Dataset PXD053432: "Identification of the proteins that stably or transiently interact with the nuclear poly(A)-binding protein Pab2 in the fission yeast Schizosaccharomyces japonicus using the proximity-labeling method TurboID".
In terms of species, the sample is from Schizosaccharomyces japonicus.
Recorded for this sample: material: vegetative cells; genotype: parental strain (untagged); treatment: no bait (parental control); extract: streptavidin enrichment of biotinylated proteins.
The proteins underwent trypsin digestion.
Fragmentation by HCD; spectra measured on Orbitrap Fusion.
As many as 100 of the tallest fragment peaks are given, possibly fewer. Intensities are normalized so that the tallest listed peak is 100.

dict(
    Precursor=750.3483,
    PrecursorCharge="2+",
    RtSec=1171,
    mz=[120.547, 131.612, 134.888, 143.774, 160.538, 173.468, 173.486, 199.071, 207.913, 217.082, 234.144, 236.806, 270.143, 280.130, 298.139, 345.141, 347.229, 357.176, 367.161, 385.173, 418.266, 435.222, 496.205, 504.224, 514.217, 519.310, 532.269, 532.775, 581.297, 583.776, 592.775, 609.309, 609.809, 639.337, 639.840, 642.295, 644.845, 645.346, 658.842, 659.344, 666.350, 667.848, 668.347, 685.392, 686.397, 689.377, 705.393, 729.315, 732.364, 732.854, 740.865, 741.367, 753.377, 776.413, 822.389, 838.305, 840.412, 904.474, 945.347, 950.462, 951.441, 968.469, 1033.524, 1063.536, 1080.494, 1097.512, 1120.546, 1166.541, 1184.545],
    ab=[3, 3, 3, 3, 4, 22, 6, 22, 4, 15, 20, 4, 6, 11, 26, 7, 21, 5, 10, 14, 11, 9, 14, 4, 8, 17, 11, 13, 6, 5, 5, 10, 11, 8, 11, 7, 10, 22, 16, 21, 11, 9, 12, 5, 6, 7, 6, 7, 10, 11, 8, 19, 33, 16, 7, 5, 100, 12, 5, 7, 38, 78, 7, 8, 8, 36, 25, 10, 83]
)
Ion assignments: {"234.144": "y(2)", "347.229": "y(3)", "418.266": "y(4)", "519.310": "y(5)", "666.350": "y(6)", "753.377": "y(7)", "840.412": "y(8)", "968.469": "y(9)", "1097.512": "y(10)", "1184.545": "y(11)", "592.775": "y(11)(2+)", "217.082": "b(2)", "689.377": "y(7)-CH4SO", "776.413": "y(8)-CH4SO", "904.474": "y(9)-CH4SO", "950.462": "y(9)-H2O", "951.441": "y(9)-NH3", "1080.494": "y(10)-NH3", "1120.546": "y(11)-CH4SO", "1166.541": "y(11)-H2O", "583.776": "y(11)-H2O(2+)", "199.071": "b(2)-H2O", "298.139": "b(3)-H2O", "385.173": "b(4)-H2O", "514.217": "b(5)-H2O", "345.141": "int. SEQ"}
Shortlist:
1) ESVSEQSSM(ox)TALSK	high, 99%
Chemical formula: C59H102N16O27S
Calculated mass: 1498.6821 Da
Explained intensity: 62%
Bond coverage: 11 of 13
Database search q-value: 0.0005
Observed mass: 1498.682 Da